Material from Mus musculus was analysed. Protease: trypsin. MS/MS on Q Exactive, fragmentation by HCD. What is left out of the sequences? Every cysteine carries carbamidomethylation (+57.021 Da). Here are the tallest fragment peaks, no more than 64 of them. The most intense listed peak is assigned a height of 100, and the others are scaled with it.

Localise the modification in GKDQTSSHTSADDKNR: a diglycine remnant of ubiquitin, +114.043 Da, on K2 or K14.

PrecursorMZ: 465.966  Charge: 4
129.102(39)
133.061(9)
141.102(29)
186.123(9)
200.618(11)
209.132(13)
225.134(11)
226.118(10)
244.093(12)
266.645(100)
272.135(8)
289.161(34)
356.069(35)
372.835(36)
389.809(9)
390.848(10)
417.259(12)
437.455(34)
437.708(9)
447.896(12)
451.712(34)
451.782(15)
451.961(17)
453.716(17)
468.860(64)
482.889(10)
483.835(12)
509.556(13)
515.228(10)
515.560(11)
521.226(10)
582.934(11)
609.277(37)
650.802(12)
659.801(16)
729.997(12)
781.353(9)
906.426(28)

K2 accounts for y4^2 at 266.645, y11^2 at 609.277 and y8 at 906.426, which K14 cannot do. The modified residue is K2: GK[GG]DQTSSHTSADDKNR.

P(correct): 99%
Assigned peaks:
289.16: y2
417.26: y3
209.13: y3^2
266.65: y4^2
906.43: y8
453.72: y8^2
609.28: y11^2
659.80: y12^2
482.89: y13^3
781.35: y14^2
521.23: y14^3
451.71: y15^4
200.62: y3-17^2
650.80: y12-18^2
244.09: int. DQ
451.96: y15^4 13C